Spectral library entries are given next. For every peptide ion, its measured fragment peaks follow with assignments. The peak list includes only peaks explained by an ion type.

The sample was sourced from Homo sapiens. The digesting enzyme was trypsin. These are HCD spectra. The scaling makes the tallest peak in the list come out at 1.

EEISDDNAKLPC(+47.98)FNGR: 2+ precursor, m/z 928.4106
175.1190/0.119 y1
231.0973/0.037 a2
232.1404/0.351 y2
241.0818/0.039 b2-H2O
259.0923/0.177 b2
318.0930/0.023 internal SDD
328.1722/0.026 y3-H2O
329.1567/0.091 y3-NH3
346.1832/0.751 y3
354.1650/0.038 b3-H2O
372.1764/0.038 b3
431.1769/0.029 internal ISDD
432.1372/0.028 internal SDDN
441.1980/0.029 b4-H2O
476.2237/0.051 y4-NH3
493.2516/0.528 y4
627.2217/0.045 y5-NH3
644.2455/0.195 y5
671.2530/0.019 b6-H2O
724.2724/0.156 y6-NH3
741.2987/1.000 y6
785.2940/0.019 b7-H2O
803.3038/0.027 b7
854.3821/0.114 y7
856.3273/0.110 b8-H2O
874.3403/0.096 b8
982.4789/0.096 y8
985.4150/0.026 b9-NH3
1002.4368/0.079 b9
1053.5129/0.027 y9
1087.5206/0.052 a10
1097.5120/0.281 b10-H2O
1115.5208/0.484 b10
1167.5560/0.027 y10
1212.5712/0.035 b11
1282.5793/0.036 y11
1484.6362/0.049 y13
Probability correct: 90%

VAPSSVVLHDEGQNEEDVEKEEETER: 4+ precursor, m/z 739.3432
102.0552/0.095 immonium E
110.0715/0.172 immonium H
143.1179/0.751 a2
171.1130/0.620 b2
175.1192/0.121 y1
256.1307/0.100 internal APS
272.1251/0.172 internal PSS
274.1407/0.097 internal SSV
371.1946/0.158 internal PSSV
405.2106/0.094 y3
460.7226/0.143 y7²⁺
470.2619/0.200 internal PSSVV
534.2567/0.092 y4
574.7700/0.141 y9²⁺
632.2931/0.159 y10²⁺
663.2901/0.167 y5
696.8182/0.520 y11²⁺
792.3370/0.410 y6
867.3950/0.166 y22³⁺
867.7267/0.463 y22³⁺ 13C
896.4049/0.430 y23³⁺
896.7364/1.000 y23³⁺ 13C
910.8945/0.163 y15²⁺
920.4377/0.258 y7
928.7547/0.265 y24³⁺
975.4305/0.111 y16²⁺
1032.9288/0.265 y17²⁺
1033.4282/0.414 y17²⁺ 13C
1049.4730/0.305 y8
1101.4575/0.358 y18²⁺
1101.9562/0.651 y18²⁺ 13C
1158.0023/0.159 y19²⁺
1158.5011/0.335 y19²⁺ 13C
Probability correct: 99%